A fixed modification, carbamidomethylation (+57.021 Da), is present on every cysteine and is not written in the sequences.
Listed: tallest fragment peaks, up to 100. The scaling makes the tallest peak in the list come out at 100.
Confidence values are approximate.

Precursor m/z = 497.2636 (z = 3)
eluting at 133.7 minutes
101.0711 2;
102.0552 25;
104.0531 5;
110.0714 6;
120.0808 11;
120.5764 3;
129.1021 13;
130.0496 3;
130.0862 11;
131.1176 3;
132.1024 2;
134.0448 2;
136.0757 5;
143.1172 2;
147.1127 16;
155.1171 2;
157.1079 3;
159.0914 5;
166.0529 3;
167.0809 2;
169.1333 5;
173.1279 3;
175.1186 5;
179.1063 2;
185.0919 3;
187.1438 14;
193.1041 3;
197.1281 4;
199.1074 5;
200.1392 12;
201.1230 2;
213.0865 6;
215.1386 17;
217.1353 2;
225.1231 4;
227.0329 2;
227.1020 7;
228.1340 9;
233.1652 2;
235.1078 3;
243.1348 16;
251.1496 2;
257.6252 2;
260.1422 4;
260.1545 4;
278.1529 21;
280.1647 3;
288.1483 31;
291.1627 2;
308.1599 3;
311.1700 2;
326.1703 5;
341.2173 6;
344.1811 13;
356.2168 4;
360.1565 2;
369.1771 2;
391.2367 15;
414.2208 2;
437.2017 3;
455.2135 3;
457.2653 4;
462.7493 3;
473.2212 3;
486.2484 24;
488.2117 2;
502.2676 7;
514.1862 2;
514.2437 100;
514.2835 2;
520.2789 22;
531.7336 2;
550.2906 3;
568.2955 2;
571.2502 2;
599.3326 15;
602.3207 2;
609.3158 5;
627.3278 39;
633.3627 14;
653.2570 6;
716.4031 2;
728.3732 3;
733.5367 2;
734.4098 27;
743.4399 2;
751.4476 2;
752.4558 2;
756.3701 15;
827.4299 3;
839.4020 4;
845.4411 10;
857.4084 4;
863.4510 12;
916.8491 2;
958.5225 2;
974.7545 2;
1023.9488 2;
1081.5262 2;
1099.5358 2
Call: RMPELETLEIMK [99%]
Mods: none
Formula: C64H112N16O20S2
Precursor error: +0.6 ppm
Share of listed intensity explained: 75%
Protein: Pyruvate dehydrogenase phosphatase regulatory subunit, mitochondrial (PDPR, Q8NCN5)
Protein's organism: Homo sapiens
Neutral mass: 1488.769 Da
Order taken from the database: R1-M2
Assigned peaks: {"514.2437": "b4", "627.3278": "b5", "288.1483": "b2", "734.4098": "y6", "102.0552": "imm(E)", "486.2484": "a4", "520.2789": "y4", "278.1529": "y2", "215.1386": "internal TL", "147.1127": "y1", "243.1348": "internal EL", "756.3701": "b6", "599.3326": "a5", "391.2367": "y3", "633.3627": "y5", "187.1438": "internal TL-CO", "344.1811": "internal LET", "129.1021": "y1-H2O", "863.4510": "y7", "130.0862": "y1-NH3", "845.4411": "y7-H2O", "227.1020": "internal PE", "502.2676": "y4-H2O", "609.3158": "b5-H2O", "326.1703": "internal LET-H2O", "104.0531": "imm(M)", "199.1074": "internal PE-CO", "457.2653": "internal LETL", "839.4020": "b7-H2O", "356.2168": "internal LEI", "197.1281": "internal TL-H2O", "225.1231": "internal EL-H2O", "260.1422": "y2-H2O", "260.1545": "a2", "728.3732": "a6", "193.1041": "b3²⁺", "473.2212": "internal ELET", "1099.5358": "b9", "257.6252": "b4²⁺", "1081.5262": "b9-H2O", "716.4031": "y6-H2O", "958.5225": "y8-H2O"}

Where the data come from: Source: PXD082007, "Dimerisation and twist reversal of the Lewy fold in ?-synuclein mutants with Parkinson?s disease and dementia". The sample material stems from Homo sapiens. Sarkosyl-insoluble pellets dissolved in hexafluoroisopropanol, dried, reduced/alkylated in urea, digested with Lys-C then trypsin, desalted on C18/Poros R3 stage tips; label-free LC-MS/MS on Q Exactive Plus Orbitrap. Digestion was done with trypsin. Precursors were fragmented using HCD.